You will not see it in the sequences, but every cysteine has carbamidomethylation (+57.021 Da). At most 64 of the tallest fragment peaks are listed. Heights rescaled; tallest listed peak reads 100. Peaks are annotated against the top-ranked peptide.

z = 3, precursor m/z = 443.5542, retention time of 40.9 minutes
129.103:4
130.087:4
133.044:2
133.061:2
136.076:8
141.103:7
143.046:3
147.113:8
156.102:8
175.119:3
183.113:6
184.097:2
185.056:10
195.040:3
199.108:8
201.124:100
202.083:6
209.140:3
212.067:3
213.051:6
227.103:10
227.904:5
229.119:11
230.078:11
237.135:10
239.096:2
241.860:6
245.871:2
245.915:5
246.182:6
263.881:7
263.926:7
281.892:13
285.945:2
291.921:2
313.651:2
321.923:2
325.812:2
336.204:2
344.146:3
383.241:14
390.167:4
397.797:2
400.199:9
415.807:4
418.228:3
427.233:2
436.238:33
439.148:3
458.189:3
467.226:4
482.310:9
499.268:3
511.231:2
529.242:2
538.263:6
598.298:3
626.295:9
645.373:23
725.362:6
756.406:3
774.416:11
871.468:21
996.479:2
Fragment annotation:
* 147.113 = y1 +K
* 246.182 = y2 +V
* 383.241 = y3 +H
* 482.310 = y4 +V
* 645.373 = y5 +Y
* 774.416 = y6 +E
* 871.468 = y7 +P
* 436.238 = y7++
* 229.119 = b2 +DI
* 344.146 = b3 +D
* 458.189 = b4 +N
* 129.103 = y1-H2O
* 130.087 = y1-NH3
* 756.406 = y6-H2O
* 427.233 = y7-H2O++
* 201.124 = a2
* 199.108 = int. PE-CO
* 202.083 = int. DN-CO
* 209.140 = int. VH-CO
* 227.103 = int. PE
* 230.078 = int. DN
* 237.135 = int. VH
* 336.204 = int. VHV
* 390.167 = int. PEY
* 400.199 = int. YVH
* 499.268 = int. YVHV
* 529.242 = int. EYVH
* 626.295 = int. PEYVH
* 725.362 = int. PEYVHV
* 136.076 = immonium Y
Proposed sequence: DIDNPEYVHVK (confidence 99%)
PTMs: none
Elemental formula: C59H89N15O20
Precursor error: -0.0 ppm
Cleavages seen: 9 of 10
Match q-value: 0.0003
Protein: LCCL domain-containing protein (PBANKA_1035200, A0A509ANB6)
Protein positions: 102-112
Organism: Plasmodium berghei
Residues whose order the peaks leave open: D1-I2

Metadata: The analysed material came from Plasmodium berghei ANKA. The study examines how the cGMP-dependent protein kinase PKG controls calcium signals in malaria parasites through its partner protein ICM1. Phosphoproteomic analysis in Plasmodium berghei gametocytes maps a densely phosphorylated ICM1 region whose phosphorylation depends on PKG activity. Proteins separated by SDS-PAGE, 180-220 kDa band excised, in-gel trypsin digestion, TiO2 then Fe-NTA phosphopeptide enrichment; nanoLC C18 90 min gradient, Orbitrap Fusion Lumos DDA with HCD. Conditions of this sample: strain: ANKA. Proteolytic enzyme: trypsin. Acquisition instrument: Orbitrap Fusion Lumos.